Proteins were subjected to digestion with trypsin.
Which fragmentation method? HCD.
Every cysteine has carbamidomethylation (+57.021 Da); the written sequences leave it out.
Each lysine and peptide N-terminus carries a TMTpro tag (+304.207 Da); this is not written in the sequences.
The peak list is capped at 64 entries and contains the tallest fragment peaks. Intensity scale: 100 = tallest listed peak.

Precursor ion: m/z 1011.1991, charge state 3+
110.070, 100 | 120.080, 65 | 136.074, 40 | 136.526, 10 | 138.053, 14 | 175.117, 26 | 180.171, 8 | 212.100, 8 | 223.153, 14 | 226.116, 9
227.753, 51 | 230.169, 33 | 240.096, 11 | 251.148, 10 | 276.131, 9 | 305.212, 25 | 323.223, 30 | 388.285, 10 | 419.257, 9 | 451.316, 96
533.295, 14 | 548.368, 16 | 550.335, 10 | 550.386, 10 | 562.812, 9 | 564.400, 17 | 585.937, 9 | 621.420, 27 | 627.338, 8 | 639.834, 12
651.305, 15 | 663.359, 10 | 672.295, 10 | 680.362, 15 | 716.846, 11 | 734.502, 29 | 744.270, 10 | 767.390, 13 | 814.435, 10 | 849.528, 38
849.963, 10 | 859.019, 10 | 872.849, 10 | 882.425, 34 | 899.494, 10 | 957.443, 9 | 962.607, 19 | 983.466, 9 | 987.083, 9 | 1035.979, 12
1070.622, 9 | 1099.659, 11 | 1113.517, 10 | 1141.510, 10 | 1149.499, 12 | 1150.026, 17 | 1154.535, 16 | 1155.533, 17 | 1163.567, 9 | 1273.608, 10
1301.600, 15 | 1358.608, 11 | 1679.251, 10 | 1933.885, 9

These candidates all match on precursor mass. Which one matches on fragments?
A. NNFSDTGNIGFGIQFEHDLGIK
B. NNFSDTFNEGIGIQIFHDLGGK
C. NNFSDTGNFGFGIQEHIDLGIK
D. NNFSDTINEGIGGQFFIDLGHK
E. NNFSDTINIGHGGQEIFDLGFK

NNFSDTGNFGFGIQEHIDLGIK, labeled C. b and y ion matches: 12 for A, 7 for B, 17 for C, 7 for D and 7 for E.

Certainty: 99%
Annotated peaks: 110.070 imm(H), 120.080 imm(F), 223.153 int(HI-CO), 251.148 int(HI), 305.212 tag ion, 419.257 b1, 451.316 y1, 533.295 b2, 550.335 y7^2+, 564.400 y2, 621.420 y3, 680.362 b3, 734.502 y4, 767.390 b4, 849.528 y5, 882.425 b5, 962.607 y6, 983.466 b6, 1099.659 y7, 1154.535 b8, 1155.533 b8 isotope, 1273.608 a9, 1301.600 b9, 1358.608 b10